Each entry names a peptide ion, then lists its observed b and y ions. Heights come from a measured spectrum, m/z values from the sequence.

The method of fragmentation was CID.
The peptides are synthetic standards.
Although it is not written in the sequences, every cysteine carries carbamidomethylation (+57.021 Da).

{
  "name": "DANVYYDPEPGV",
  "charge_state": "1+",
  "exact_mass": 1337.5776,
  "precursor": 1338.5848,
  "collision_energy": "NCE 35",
  "data": [[400.18,20,"b4"],[498.26,210,"y5"],[563.25,60,"b5"],[613.28,240,"y6"],[726.31,90,"b6"],[776.35,100,"y7"],[841.34,210,"b7"],[938.39,10,"b8"],[939.41,230,"y8"],[1038.48,30,"y9"],[1067.43,1000,"b9"],[1152.52,30,"y10"],[1164.48,30,"b10"],[1221.51,140,"b11"],[1223.56,10,"y11"]]
}

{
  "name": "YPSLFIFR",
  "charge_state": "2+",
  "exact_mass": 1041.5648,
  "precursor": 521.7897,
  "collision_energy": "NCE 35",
  "data": [[175.12,70,"y1"],[261.12,190,"b2"],[322.19,70,"y2"],[348.16,90,"b3"],[391.73,20,"y6++"],[435.27,150,"y3"],[440.26,1000,"y7++"],[461.24,70,"b4"],[582.34,400,"y4"],[608.31,20,"b5"],[695.42,140,"y5"],[721.39,10,"b6"],[782.46,590,"y6"],[868.46,10,"b7"],[879.51,90,"y7"]]
}

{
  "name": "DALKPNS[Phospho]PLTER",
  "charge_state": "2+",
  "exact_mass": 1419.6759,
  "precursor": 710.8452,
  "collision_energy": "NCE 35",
  "data": [[300.16,120,"b3"],[304.16,30,"y2"],[405.21,80,"y3"],[428.25,30,"b4"],[448.70,20,"y7++"],[452.20,40,"b8++"],[497.22,20,"y8++"],[518.29,20,"y4"],[525.30,40,"b5"],[559.27,50,"b10++"],[561.27,250,"y9++"],[615.35,610,"y5"],[617.81,170,"y10++"],[623.79,20,"b11++"],[639.35,60,"b6"],[653.33,700,"y11++"],[782.34,40,"y6"],[806.34,20,"b7"],[896.39,220,"y7"],[993.44,1000,"y8"],[1016.48,30,"b9"],[1121.54,20,"y9"],[1246.57,30,"b11"]]
}

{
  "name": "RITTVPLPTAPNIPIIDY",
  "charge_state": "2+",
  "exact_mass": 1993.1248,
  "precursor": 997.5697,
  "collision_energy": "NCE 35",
  "data": [[410.19,40,"y3"],[472.29,30,"b4"],[571.36,420,"b5"],[620.33,590,"y5"],[631.37,10,"b12++"],[687.91,50,"b13++"],[733.41,40,"y6"],[736.44,50,"b14++"],[781.49,660,"b7"],[792.98,160,"b15++"],[849.52,310,"b16++"],[878.55,20,"b8"],[907.03,240,"b17++"],[944.51,520,"y8"],[979.59,90,"b9"],[1015.55,90,"y9"],[1050.63,710,"b10"],[1213.65,440,"y11"],[1261.73,40,"b12"],[1374.81,1000,"b13"],[1423.78,390,"y13"],[1522.85,20,"y14"],[1584.95,50,"b15"]]
}

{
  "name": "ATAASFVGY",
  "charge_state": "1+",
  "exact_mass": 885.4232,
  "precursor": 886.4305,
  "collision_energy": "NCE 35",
  "data": [[315.17,43,"b4"],[338.17,43,"y3"],[402.20,22,"b5"],[485.24,109,"y4"],[549.27,370,"b6"],[572.27,109,"y5"],[643.31,87,"y6"],[648.34,1000,"b7"],[705.36,391,"b8"],[714.35,87,"y7"]]
}

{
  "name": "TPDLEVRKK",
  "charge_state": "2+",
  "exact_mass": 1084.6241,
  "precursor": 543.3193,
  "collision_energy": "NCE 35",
  "data": [[199.11,88,"b2"],[275.21,88,"y2"],[314.13,323,"b3"],[386.76,265,"y6++"],[427.22,177,"b4"],[431.31,177,"y3"],[444.27,1000,"y7++"],[470.27,412,"b8++"],[492.80,588,"y8++"],[530.38,529,"y4"],[556.26,147,"b5"],[655.33,59,"b6"],[659.42,353,"y5"],[772.50,529,"y6"],[811.43,118,"b7"],[887.53,235,"y7"],[939.53,441,"b8"]]
}

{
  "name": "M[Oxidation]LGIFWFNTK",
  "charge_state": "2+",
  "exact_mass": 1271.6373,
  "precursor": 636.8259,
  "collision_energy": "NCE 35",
  "data": [[248.16,20,"y2"],[261.13,220,"b2"],[318.15,210,"b3"],[362.20,80,"y3"],[431.23,230,"b4"],[506.77,20,"y8++"],[509.27,230,"y4"],[563.31,20,"y9++"],[578.30,140,"b5"],[695.35,330,"y5"],[764.38,100,"b6"],[842.42,1000,"y6"],[911.45,70,"b7"],[955.50,160,"y7"],[1012.53,580,"y8"],[1025.49,20,"b8"],[1125.61,20,"y9"],[1126.54,30,"b9"]]
}

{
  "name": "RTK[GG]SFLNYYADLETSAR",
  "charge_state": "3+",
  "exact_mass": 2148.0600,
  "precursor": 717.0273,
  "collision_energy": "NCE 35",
  "data": [[217.62,10,"y4++"],[246.16,40,"y2"],[258.16,20,"b2"],[333.19,90,"y3"],[338.68,10,"y6++"],[424.24,40,"b6++"],[431.72,10,"y8++"],[434.24,310,"y4"],[481.26,80,"b7++"],[500.29,50,"b3"],[513.25,90,"y9++"],[563.28,1000,"y5"],[587.33,70,"b4"],[594.78,60,"y10++"],[644.33,860,"b9++"],[651.80,100,"y11++"],[676.36,250,"y6"],[679.85,660,"b10++"],[708.34,310,"y12++"],[734.39,40,"b5"],[737.36,270,"b11++"],[781.88,70,"y13++"],[791.39,530,"y7"],[793.90,270,"b12++"],[847.48,130,"b6"],[858.42,380,"b13++"],[862.43,800,"y8"],[908.95,250,"b14++"],[946.46,10,"y15++"],[952.46,130,"b15++"],[961.52,140,"b7"],[987.98,60,"b16++"],[1025.49,400,"y9"],[1124.58,60,"b8"],[1188.55,90,"y10"],[1287.65,20,"b9"],[1302.60,30,"y11"]]
}

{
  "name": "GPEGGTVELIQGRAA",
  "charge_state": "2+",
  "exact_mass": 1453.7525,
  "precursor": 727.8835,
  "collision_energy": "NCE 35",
  "data": [[284.12,109,"b3"],[317.19,73,"y3"],[341.15,73,"b4"],[374.21,563,"y4"],[398.17,73,"b5"],[429.25,55,"y8++"],[499.21,200,"b6"],[502.27,891,"y5"],[529.30,36,"y10++"],[557.81,36,"y11++"],[586.33,73,"y12++"],[598.28,164,"b7"],[615.36,655,"y6"],[647.84,1000,"b13++"],[650.85,55,"y13++"],[683.36,545,"b14++"],[699.37,345,"y14++"],[840.41,236,"b9"],[857.48,945,"y8"],[953.49,418,"b10"],[956.55,491,"y9"],[1057.60,218,"y10"],[1081.55,364,"b11"],[1114.62,164,"y11"],[1138.57,55,"b12"],[1171.64,418,"y12"],[1300.69,36,"y13"]]
}

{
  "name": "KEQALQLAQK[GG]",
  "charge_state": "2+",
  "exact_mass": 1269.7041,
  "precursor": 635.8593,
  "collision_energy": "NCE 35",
  "data": [[258.14,160,"b2"],[261.16,880,"y1"],[351.20,50,"y5++"],[386.20,70,"b3"],[389.21,340,"y2"],[441.76,120,"b8++"],[443.26,100,"y7++"],[457.24,90,"b4"],[460.25,770,"y3"],[505.79,40,"b9++"],[507.29,10,"y8++"],[570.32,780,"b5"],[571.81,140,"y9++"],[573.34,750,"y4"],[698.38,620,"b6"],[701.39,290,"y5"],[811.47,820,"b7"],[814.48,230,"y6"],[882.50,880,"b8"],[885.52,160,"y7"],[1010.56,1000,"b9"],[1013.57,80,"y8"],[1142.62,90,"y9"]]
}

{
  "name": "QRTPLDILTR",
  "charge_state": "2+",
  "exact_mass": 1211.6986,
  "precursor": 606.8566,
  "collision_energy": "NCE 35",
  "data": [[175.12,17,"y1"],[276.17,69,"y2"],[285.17,52,"b2"],[386.21,34,"b3"],[389.25,52,"y3"],[412.73,17,"b7++"],[414.25,34,"y7++"],[464.78,34,"y8++"],[469.28,17,"b8++"],[483.27,34,"b4"],[502.33,1000,"y4"],[519.80,52,"b9++"],[542.83,86,"y9++"],[596.35,103,"b5"],[617.36,52,"y5"],[711.38,811,"b6"],[730.45,52,"y6"],[824.46,69,"b7"],[827.50,155,"y7"],[928.55,155,"y8"],[937.55,103,"b8"],[1038.59,52,"b9"],[1084.65,34,"y9"]]
}

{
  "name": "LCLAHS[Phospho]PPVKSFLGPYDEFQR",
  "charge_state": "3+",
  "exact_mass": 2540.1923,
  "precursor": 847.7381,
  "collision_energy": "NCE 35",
  "data": [[274.12,40,"b2"],[387.21,50,"b3"],[429.19,10,"y6++"],[430.18,20,"b7++"],[450.25,50,"y3"],[458.24,40,"b4"],[477.72,60,"y7++"],[478.71,20,"b8++"],[506.23,30,"y8++"],[528.24,20,"b9++"],[562.77,30,"y9++"],[579.29,160,"y4"],[592.29,30,"b10++"],[595.30,100,"b5"],[635.80,50,"b11++"],[636.31,40,"y10++"],[694.32,100,"y5"],[709.34,90,"b12++"],[743.87,110,"y12++"],[762.30,130,"b6"],[765.88,220,"b13++"],[793.40,30,"y13++"],[794.39,100,"b14++"],[857.38,40,"y6"],[859.35,10,"b7"],[890.46,1000,"y15++"],[954.43,380,"y7"],[956.41,40,"b8"],[973.96,60,"y16++"],[981.96,80,"b17++"],[1011.45,790,"y8"],[1042.49,90,"y17++"],[1046.48,50,"b18++"],[1055.47,170,"b9"],[1078.00,70,"y18++"],[1120.02,30,"b19++"],[1124.54,250,"y9"],[1134.55,70,"y19++"],[1183.57,50,"b10"],[1214.56,10,"y20++"],[1271.61,70,"y10"],[1358.64,80,"y11"],[1417.67,10,"b12"],[1486.73,10,"y12"],[1530.75,10,"b13"],[1779.91,10,"y15"]]
}